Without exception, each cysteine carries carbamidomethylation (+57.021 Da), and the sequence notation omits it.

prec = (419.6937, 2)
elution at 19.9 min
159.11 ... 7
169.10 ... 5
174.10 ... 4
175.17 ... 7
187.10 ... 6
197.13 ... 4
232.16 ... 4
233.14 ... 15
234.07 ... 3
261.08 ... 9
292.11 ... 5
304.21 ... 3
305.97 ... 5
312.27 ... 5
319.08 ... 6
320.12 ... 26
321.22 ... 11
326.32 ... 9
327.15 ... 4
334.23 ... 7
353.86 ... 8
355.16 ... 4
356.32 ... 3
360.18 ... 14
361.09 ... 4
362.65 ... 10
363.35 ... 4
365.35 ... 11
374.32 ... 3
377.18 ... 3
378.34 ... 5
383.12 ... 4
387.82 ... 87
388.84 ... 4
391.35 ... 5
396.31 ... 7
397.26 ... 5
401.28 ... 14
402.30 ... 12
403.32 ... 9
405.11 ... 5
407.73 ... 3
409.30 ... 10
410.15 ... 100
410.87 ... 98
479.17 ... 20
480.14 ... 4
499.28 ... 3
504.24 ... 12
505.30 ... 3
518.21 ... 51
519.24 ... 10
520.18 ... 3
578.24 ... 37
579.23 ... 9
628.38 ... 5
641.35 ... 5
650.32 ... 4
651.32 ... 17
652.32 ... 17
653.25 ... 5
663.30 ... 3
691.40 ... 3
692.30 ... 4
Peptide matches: {"M[+15.9949]LVCGDK": "secure"}
Mods: oxidation on M1 | Formula: C33H59N9O12S2 | Calculated monoisotopic mass: 837.3725 Da | Error: +0.5 ppm | Matched intensity: 28% | Backbone bonds with an ion: 5 of 6 | Protein match: Threonine--tRNA ligase (thrS, Q8XE27) | Location: 593-599
Interpreted peaks: prec-H2O²⁺ = 410.87, y_5 = 578.24, y_4 = 479.17, a_2 = 233.14, b_3 = 360.18, b_2 = 261.08, y_5+i = 579.23, y_3 = 319.08, b_3+i = 361.09, b_6 = 692.30, y_4+i = 480.14, y_6 = 691.40

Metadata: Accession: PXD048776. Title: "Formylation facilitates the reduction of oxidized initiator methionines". Sample from Escherichia coli. The study asks how formylation or acetylation of initiator methionines affects their oxidation and their enzymatic reduction by methionine sulfoxide reductases. These two runs appear to be in vitro assays of a formylated MobB N-terminal substrate reduced by MsrA or by MsrB. Conditions of this sample: method: C18 nanoLC, Orbitrap Fusion Lumos, positive mode, DDA CID. enzyme=trypsin. The spectra were recorded with CID fragmentation. The fragment scans are low resolution (about ±0.5 m/z).